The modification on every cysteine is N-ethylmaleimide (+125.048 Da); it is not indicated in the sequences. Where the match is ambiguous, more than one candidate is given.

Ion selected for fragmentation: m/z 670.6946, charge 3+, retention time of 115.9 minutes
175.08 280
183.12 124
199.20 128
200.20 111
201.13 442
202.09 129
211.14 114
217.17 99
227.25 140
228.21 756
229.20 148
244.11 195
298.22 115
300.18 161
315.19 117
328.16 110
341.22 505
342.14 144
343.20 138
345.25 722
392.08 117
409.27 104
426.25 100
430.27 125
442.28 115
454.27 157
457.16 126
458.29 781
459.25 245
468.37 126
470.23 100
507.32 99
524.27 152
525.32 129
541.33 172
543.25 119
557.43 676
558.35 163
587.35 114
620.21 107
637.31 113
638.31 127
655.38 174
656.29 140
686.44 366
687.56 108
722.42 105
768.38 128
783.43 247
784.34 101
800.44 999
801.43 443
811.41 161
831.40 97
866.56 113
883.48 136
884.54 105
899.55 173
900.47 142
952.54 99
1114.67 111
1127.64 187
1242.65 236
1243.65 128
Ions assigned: 175.08 [y1 +R], 345.25 [y3 +GI], 458.29 [y4 +I], 557.43 [y5 +V], 686.44 [y6 +E], 800.44 [y7 +N], 899.55 [y8 +V], 1127.64 [y9 +C], 1242.65 [y10 +D], 228.21 [b2 +LN], 341.22 [b3 +I], 454.27 [b4 +I], 541.33 [b5 +S], 655.38 [b6 +N], 883.48 [b8 +LD], 442.28 [b8++], 783.43 [y7-NH3], 211.14 [b2-NH3], 328.16 [y3-NH3 or b6++], 459.25 [y4 isotope], 558.35 [y5 isotope], 687.56 [y6 isotope], 784.34 [y7-NH3 isotope], 801.43 [y7 isotope], 1243.65 [y10 isotope]
Peptide matches: {"LNIISNLDCVNEVIGIR": 0.99}
Calculated mass: 2009.0616 Da
Precursor error: +0.2 ppm
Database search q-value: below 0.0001
Observed mass: 2009.062 Da

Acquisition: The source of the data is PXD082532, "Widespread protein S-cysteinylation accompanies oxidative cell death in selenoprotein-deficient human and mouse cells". Species listed for the study: Homo sapiens and Mus musculus. Cleaved with trypsin. The fragmentation method was HCD, and the measurements were made on Orbitrap Fusion Lumos. Low-resolution MS/MS; allow 0.5 m/z on fragment masses.